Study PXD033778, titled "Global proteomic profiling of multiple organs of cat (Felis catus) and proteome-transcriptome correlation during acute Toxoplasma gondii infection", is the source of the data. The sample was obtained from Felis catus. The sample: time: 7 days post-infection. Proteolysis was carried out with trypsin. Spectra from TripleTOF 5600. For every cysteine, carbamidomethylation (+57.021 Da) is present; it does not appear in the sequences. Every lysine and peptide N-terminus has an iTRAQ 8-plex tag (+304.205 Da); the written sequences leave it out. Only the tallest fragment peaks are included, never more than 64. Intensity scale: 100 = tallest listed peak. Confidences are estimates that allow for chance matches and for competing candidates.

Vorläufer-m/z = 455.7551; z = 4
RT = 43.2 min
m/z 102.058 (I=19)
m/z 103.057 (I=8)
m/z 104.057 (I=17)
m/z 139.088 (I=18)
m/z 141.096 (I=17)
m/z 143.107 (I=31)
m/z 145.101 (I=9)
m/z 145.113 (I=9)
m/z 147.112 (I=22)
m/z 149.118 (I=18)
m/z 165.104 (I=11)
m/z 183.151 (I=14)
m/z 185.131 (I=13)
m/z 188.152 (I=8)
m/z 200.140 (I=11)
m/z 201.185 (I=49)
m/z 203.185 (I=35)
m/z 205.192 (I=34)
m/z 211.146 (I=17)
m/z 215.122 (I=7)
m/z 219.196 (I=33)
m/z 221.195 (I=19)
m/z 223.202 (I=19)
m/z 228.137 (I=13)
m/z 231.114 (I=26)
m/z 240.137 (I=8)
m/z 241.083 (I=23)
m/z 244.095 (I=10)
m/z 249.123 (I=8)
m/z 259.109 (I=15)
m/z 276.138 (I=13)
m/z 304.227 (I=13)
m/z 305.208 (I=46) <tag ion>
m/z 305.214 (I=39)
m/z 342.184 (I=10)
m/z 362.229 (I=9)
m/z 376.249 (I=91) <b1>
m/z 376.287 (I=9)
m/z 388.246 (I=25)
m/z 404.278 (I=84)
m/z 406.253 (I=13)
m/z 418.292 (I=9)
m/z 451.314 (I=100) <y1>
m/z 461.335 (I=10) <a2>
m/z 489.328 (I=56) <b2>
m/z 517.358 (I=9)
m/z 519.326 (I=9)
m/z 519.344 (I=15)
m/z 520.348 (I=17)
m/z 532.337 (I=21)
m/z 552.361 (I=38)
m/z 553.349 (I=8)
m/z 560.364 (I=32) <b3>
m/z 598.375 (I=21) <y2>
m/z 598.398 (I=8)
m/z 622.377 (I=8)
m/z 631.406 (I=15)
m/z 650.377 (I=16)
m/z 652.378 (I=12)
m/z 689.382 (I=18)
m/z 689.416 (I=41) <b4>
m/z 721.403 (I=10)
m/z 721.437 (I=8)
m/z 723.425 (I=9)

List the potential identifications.
ALAEFQEEFK
Conf.: 99%
Next best: n/a

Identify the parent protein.
Tetraspanin (TSPAN8, A0ABI7WRJ1), residues 141 to 150.

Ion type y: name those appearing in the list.
y1 and y2.

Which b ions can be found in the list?
b1, b2, b3 and b4.